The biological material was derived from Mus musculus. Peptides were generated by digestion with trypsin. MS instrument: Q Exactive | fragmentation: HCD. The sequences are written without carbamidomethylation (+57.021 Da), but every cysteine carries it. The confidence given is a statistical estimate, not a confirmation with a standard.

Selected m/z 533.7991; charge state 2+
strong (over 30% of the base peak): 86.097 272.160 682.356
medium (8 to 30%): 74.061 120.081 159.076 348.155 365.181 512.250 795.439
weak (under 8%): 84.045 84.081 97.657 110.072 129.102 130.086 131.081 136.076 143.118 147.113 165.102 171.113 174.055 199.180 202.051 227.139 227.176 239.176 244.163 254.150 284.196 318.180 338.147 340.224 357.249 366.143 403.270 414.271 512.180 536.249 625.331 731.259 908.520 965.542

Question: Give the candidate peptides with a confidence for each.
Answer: {"TGLLGIFW[+31.9898]K": 0.90}

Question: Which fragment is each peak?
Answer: y1 (147.113), y2 (365.181), y3 (512.250), y4 (625.331), y5 (682.356), y6 (795.439), y7 (908.520), y8 (965.542), b2 (159.076), b3 (272.160), y1-H2O (129.102), y1-NH3 (130.086), y2-NH3 (348.155), b3-H2O (254.150), a1 (74.061), a2 (131.081), a3 (244.163), int GL-CO (143.118), int GL (171.113), int LL-CO (199.180), int LL (227.176), int GLL (284.196), int GIF (318.180), int FW[+31.9898]-CO (338.147), int FW[+31.9898] (366.143), int GIFW[+31.9898] (536.249), immonium K-NH3 (84.081), immonium L/I (86.097), immonium F (120.081)

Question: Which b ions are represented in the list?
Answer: b2 and b3.

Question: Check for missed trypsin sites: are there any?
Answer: It has none.

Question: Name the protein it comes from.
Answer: Protein kish-A (Tmem167a, Q9CR64), residues 37 to 45.